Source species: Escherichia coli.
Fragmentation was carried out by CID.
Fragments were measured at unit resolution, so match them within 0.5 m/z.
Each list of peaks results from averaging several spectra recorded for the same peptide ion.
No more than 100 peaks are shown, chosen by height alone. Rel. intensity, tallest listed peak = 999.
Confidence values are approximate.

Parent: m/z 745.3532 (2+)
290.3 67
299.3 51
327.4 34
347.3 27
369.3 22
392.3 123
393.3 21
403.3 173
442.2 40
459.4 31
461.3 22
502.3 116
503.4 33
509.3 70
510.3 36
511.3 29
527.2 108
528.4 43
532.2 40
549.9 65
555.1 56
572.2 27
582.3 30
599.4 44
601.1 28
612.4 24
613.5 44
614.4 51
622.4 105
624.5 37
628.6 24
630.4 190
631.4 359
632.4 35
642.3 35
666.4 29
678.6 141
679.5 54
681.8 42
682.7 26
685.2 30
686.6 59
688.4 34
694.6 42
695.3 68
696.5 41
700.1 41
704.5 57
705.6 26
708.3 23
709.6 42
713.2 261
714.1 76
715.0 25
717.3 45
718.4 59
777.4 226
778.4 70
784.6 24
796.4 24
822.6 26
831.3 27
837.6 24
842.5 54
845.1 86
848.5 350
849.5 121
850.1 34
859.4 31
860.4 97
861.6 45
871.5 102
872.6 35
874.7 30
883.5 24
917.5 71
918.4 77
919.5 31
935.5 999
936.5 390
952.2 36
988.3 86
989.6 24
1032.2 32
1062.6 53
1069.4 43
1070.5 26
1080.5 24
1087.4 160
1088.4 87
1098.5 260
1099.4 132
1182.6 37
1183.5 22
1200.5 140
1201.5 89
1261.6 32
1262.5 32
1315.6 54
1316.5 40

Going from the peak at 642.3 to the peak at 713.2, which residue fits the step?
A gap of 70.9 fits alanine (A), residue mass 71.0.

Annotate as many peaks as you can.
935.5 is y8+, 936.5 is y8+ isotope, 631.4 is y10++, 848.5 is y7+, 713.2 is b6+, 1098.5 is y9+, 777.4 is y6+, 630.4 is y5+, 403.3 is y3+, 1087.4 is b9+, 1200.5 is b10+, 1099.4 is y9+ isotope, 392.3 is b3+, 849.5 is y7+ isotope, 502.3 is y4+, 527.2 is a4+, 622.4 is y10-H2O++, 860.4 is b7+, 1201.5 is b10+ isotope, 1088.4 is b9+ isotope, 988.3 is b8+, 918.4 is y8-NH3+, 714.1 is b6+ isotope, 917.5 is y8-H2O+, 778.4 is y6+ isotope, 695.3 is b6-H2O+, 290.3 is y2+, 1315.6 is b11+, 861.6 is b7+ isotope, 1069.4 is b9-H2O+, 1316.5 is b11+ isotope, 1182.6 is b10-H2O+, 642.3 is b5+, 503.4 is y4+ isotope, 1261.6 is y10+, 919.5 is y8-NH3+ isotope, 1080.5 is y9-H2O+, 612.4 is y5-H2O+, 393.3 is b3+ isotope

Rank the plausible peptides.
LDYYSAM(ox)QVLDR
Certainty: 99%
Close rivals: none

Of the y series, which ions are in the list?
y2, y3, y4, y5, y6, y7, y8, y9 and y10.

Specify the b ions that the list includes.
b3, b5, b6, b7, b8, b9, b10 and b11.

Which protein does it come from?
Ferric enterobactin-binding periplasmic protein FepB (fepB, P0AEL6), residues 302 to 313.